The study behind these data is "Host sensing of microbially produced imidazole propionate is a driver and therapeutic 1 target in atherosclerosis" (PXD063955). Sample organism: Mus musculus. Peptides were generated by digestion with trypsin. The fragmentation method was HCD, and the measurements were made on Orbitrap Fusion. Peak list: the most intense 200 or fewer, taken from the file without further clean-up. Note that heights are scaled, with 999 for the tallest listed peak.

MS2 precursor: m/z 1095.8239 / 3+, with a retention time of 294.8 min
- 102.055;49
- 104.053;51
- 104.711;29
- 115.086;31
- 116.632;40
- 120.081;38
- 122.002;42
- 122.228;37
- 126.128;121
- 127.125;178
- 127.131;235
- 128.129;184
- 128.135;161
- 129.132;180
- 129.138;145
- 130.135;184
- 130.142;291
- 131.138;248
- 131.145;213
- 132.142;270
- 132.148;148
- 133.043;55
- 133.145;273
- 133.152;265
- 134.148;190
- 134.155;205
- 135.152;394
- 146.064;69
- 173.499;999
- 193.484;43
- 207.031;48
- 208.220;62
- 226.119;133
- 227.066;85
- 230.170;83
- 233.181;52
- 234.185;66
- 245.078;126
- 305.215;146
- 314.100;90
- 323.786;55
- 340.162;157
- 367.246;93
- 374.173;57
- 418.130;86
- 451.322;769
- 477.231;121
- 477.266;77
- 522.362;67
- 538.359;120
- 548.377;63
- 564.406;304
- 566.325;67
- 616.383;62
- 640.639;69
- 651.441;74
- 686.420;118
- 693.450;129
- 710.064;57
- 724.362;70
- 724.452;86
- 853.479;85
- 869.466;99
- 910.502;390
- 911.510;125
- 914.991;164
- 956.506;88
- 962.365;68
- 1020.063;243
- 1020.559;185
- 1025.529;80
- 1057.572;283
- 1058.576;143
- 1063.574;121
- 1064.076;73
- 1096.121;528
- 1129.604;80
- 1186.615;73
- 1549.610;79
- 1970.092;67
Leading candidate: [Acetyl]-MEDSM[Oxidation]DM[Oxidation]DMSPLRPQNYLFGC[Carbamidomethyl]ELK[TMTpro] 70% / [Acetyl]-MEDSM[Oxidation]DMDM[Oxidation]SPLRPQNYLFGC[Carbamidomethyl]ELK[TMTpro] 5% / [Acetyl]-MEDSMDM[Oxidation]DM[Oxidation]SPLRPQNYLFGC[Carbamidomethyl]ELK[TMTpro] 5% / anything else 20%
Protein match: Nucleophosmin (Npm1, Q61937) | Species: Mus musculus
Assigned peaks for the leading candidate: 102.055 [imm. E]; 104.053 [imm. M]; 120.081 [imm. F]; 126.128 [reporter]; 127.125 [reporter]; 127.131 [reporter]; 128.129 [reporter]; 128.135 [reporter]; 129.132 [reporter]; 129.138 [reporter]; 130.135 [reporter]; 130.142 [reporter]; 131.138 [reporter]; 131.145 [reporter]; 132.142 [reporter]; 132.148 [reporter]; 133.043 [imm. C(cam)]; 133.145 [reporter]; 133.152 [reporter]; 134.148 [reporter]; 134.155 [reporter]; 135.152 [reporter]; 146.064 [a_1]; 226.119 [int PQ]; 227.066 [int ED-H2O]; 245.078 [int ED]; 305.215 [whole tag]; 340.162 [int PQN]; 367.246 [int PLR]; 418.130 [b_3]; 451.322 [y_1]; 564.406 [y_2]; 693.450 [y_3]; 853.479 [y_4]; 910.502 [y_5]; 911.510 [y_5 iso1]; 914.991 [y_12(2+)]; 1020.063 [y_14(2+)]; 1020.559 [y_14(2+) iso1]; 1057.572 [y_6]; 1058.576 [y_6 iso1]; 1063.574 [y_15(2+)]; 1064.076 [y_15(2+) iso1]; 1186.615 [y_17(2+)]; 1549.610 [b_13-CH4SO]